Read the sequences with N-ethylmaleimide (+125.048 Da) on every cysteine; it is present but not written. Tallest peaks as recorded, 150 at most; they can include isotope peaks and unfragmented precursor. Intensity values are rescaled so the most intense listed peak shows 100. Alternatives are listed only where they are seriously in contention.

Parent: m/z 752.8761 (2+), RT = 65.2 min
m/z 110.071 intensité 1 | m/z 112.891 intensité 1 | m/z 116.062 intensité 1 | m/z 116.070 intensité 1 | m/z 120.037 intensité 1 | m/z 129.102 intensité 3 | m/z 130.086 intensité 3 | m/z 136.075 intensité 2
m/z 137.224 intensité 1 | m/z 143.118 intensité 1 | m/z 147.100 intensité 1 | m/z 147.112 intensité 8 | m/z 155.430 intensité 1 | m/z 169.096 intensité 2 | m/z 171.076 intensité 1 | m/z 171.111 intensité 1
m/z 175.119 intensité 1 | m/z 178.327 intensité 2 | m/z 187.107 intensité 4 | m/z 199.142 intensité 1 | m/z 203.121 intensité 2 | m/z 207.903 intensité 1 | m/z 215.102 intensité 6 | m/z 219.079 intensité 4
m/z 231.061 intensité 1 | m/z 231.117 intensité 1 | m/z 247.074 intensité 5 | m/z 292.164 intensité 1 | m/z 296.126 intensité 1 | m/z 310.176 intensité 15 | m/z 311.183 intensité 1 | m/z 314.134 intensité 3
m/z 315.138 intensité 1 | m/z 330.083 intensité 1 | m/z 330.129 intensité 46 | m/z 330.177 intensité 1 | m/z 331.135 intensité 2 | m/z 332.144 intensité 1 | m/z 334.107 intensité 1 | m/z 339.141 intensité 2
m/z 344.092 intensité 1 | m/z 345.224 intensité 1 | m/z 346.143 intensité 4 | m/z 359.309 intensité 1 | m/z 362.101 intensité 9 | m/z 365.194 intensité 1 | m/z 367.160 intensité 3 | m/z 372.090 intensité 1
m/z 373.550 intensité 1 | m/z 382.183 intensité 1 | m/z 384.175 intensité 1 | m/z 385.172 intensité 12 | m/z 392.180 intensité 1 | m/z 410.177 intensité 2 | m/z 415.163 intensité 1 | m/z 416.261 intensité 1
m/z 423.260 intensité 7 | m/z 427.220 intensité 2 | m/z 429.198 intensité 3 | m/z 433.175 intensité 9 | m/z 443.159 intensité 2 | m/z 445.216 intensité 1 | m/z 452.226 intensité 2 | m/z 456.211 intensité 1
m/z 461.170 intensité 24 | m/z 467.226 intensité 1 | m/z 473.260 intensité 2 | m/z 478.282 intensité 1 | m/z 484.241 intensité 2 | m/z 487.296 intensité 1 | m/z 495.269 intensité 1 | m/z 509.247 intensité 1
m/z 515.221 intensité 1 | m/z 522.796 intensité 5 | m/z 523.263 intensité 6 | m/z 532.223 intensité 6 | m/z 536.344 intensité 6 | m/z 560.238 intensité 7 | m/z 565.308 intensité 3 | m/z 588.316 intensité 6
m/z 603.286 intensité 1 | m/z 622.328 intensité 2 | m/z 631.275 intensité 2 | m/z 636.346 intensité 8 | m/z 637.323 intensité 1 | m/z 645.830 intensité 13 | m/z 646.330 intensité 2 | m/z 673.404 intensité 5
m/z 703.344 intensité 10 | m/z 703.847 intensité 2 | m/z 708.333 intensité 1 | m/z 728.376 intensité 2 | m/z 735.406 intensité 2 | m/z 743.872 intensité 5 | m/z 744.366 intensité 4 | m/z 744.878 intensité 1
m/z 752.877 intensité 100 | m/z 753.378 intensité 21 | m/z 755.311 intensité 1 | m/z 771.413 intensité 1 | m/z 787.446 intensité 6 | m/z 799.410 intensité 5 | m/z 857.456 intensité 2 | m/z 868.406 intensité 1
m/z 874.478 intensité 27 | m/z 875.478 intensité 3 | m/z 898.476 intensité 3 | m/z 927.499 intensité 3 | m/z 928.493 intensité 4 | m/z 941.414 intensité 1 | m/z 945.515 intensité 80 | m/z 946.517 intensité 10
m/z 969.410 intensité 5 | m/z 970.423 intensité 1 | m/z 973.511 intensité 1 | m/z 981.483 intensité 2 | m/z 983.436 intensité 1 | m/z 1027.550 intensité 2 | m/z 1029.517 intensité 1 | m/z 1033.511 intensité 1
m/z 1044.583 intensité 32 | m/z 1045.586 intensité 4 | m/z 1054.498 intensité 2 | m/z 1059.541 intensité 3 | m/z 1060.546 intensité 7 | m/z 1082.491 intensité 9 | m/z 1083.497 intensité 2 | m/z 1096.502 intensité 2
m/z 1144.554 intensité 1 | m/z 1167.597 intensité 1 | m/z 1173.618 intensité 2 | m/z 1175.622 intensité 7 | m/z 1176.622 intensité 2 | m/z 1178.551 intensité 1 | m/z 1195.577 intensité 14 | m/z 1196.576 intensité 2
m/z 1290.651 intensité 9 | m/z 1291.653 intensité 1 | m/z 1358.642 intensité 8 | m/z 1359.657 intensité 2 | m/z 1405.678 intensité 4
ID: VDDMVASNHLLYK
Confidence: almost certain
PTMs: none | Formula: C66H105N17O21S | Monoisotopic mass: 1503.7392 Da | Precursor mass error: -1.0 ppm | Bonds covered: 12 of 12 | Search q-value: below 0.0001 | Precursor neutral mass: 1503.738 Da | Peptide ends: one end was not made by the enzyme | Residues the ladder does not order: none
Labelled peaks:
147.112: y1+
310.176: y2+
423.260: y3+
536.344: y4+
673.404: y5+
787.446: y6+
874.478: y7+
945.515: y8+
473.260: y8++
1044.583: y9+
522.796: y9++
1175.622: y10+
588.316: y10++
1290.651: y11+
645.830: y11++
1405.678: y12+
703.344: y12++
215.102: b2+
330.129: b3+
461.170: b4+
560.238: b5+
631.275: b6+
969.410: b9+
1082.491: b10+
1195.577: b11+
1358.642: b12+
129.102: y1-H2O+
130.086: y1-NH3+
292.164: y2-H2O+
857.456: y7-NH3+
927.499: y8-H2O+
928.493: y8-NH3+
1027.550: y9-NH3+
443.159: b4-H2O+
1178.551: b11-NH3+
187.107: a2+
433.175: a4+
941.414: a9+
1054.498: a10+
743.872: precursor-H2O++
752.877: precursor++
203.121: MV-CO internal
219.079: DM-CO internal
231.061: DD internal
231.117: MV internal
247.074: DM internal
339.141: SNH internal
346.143: DMV internal
362.101: DDM internal
365.194: NHL internal
410.177: ASNH internal
452.226: SNHL internal
110.071: H immonium
136.075: Y immonium
331.135: b3+ 13C
646.330: y11++ 13C
703.847: y12++ 13C
753.378: precursor++ 13C
875.478: y7+ 13C
946.517: y8+ 13C
1045.586: y9+ 13C
1083.497: b10+ 13C
1176.622: y10+ 13C
1196.576: b11+ 13C
1291.653: y11+ 13C
1359.657: b12+ 13C

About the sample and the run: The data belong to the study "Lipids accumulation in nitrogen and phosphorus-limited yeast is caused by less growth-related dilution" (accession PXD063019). The study covers Yarrowia lipolytica and Rhodotorula toruloides. Conditions of this sample: strain: IFO0880; material: cells; method: label-free data-dependent acquisition, Orbitrap Fusion Lumos. The peptides come from proteins digested with trypsin. Ion dissociation was performed by HCD.